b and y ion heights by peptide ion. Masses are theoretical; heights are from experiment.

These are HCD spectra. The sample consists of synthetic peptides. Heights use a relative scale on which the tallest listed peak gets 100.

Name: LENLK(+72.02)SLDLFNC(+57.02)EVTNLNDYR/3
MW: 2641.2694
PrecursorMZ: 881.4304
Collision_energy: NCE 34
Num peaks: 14
175.119 35 y1
243.134 20 b2
338.182 81 y2
357.177 34 b3
470.261 11 b4
567.252 21 y4
670.377 15 b5
680.336 26 y5
794.379 29 y6
895.427 100 y7
924.956 18 b15(2+)
994.495 39 y8
1123.538 35 y9
1153.054 17 b19(2+)

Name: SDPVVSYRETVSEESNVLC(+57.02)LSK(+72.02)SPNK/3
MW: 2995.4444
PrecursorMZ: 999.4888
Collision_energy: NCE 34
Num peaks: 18
147.113 19 y1
261.156 19 y2
300.119 37 b3
358.208 100 y3
399.187 25 b4
445.241 91 y4
498.256 25 b5
645.357 31 y5
732.389 71 y6
845.473 54 y7
904.452 11 b8
939.939 21 b17(2+)
1134.543 14 b10
1233.611 38 b11
1320.643 16 b12
1349.174 16 y23(2+)
1449.686 18 b13
1578.728 20 b14

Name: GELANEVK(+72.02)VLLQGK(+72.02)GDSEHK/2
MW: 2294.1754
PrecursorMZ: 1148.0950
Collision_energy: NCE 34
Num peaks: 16
147.113 23 y1
187.071 21 b2
284.172 26 y2
300.155 47 b3
371.193 16 b4
500.246 41 y4
614.278 20 b6
672.295 55 y6
713.346 15 b7
872.411 27 y7
929.432 100 y8
1057.491 32 y9
1170.575 73 y10
1283.659 96 y11
1382.727 64 y12
1582.844 66 y13

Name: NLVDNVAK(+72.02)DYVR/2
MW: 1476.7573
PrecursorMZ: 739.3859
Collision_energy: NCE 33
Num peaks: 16
175.119 19 y1
228.134 49 b2
274.187 4 y2
327.203 23 b3
412.219 1 y6(2+)
437.251 23 y3
442.230 3 b4
552.278 15 y4
556.273 3 b5
655.341 1 b6
752.394 24 y5
823.431 80 y6
922.499 20 y7
1036.542 35 y8
1151.569 100 y9
1250.638 64 y10

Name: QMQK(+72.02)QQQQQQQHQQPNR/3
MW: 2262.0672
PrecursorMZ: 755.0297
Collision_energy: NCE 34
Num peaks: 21
175.119 20 y1
260.106 21 b2
386.215 100 y3
388.165 22 b3
390.199 13 y6(2+)
514.273 47 y4
582.287 6 y9(2+)
642.332 49 y5
646.316 8 y10(2+)
710.345 15 y11(2+)
716.340 5 b5
774.375 23 y12(2+)
779.391 56 y6
838.404 17 y13(2+)
844.398 5 b6
907.449 29 y7
938.462 23 y14(2+)
1002.491 9 y15(2+)
1035.508 32 y8
1163.566 33 y9
1291.625 17 y10

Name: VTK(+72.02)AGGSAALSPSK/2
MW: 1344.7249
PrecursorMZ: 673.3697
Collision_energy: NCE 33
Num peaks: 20
147.113 6 y1
201.123 10 b2
234.145 5 y2
331.198 47 y3
401.239 11 b3
418.230 38 y4
472.277 6 b4
531.314 8 y5
573.312 14 y12(2+)
602.351 10 y6
623.836 6 y13(2+)
673.388 24 y7
760.420 7 y8
815.426 2 b9
817.441 14 y9
874.463 93 y10
928.510 3 b10
945.500 100 y11
1145.616 21 y12
1246.664 2 y13